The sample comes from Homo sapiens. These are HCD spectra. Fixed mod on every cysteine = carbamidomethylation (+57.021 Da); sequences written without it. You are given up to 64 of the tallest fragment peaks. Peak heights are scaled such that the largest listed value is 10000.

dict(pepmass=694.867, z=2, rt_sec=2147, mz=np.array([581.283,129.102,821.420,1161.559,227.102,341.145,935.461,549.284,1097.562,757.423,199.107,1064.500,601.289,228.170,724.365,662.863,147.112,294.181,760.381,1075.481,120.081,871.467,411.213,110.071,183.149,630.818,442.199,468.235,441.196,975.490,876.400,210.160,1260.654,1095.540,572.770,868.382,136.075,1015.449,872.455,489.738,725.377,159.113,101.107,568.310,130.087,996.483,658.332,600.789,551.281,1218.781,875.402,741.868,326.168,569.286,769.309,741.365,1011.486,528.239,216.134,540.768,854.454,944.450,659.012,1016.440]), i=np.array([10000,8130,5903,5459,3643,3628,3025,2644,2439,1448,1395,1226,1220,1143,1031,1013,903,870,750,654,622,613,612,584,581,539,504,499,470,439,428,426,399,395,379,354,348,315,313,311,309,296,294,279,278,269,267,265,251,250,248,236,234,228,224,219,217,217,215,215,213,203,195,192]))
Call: KVPENPPSM(ox)VFK
Assignment confidence: confident, 99%
Other possibilities: none close
Cleavages seen: 9 of 11; Protein match: Transgelin (TAGLN, Q01995); Neutral mass: 1387.719 Da; Residues the ladder does not order: P7-M9
Identified fragments: 101.11 is a1 | 120.08 is Imm-F | 129.10 is y1-H2O | 130.09 is y1-NH3 | 147.11 is y1 | 199.11 is internal PE-CO | 210.16 is b2-H2O | 227.10 is internal PE | 228.17 is b2 | 294.18 is y2 | 326.17 is internal VPE | 341.15 is internal PEN | 411.21 is y7^2 | 468.24 is y8^2 | 489.74 is b9-H2O^2 | 549.28 is y10-CH4SO^2 | 551.28 is b5-NH3 | 568.31 is b5 | 572.77 is y10-NH3^2 | 581.28 is y10^2 | 630.82 is y11^2 | 662.86 is parent-CH4SO^2 | 724.37 is y6 | 757.42 is y7-CH4SO | 821.42 is y7 | 871.47 is y8-CH4SO | 935.46 is y8 | 996.48 is b9 | 1064.50 is y9 | 1095.54 is b10 | 1097.56 is y10-CH4SO | 1161.56 is y10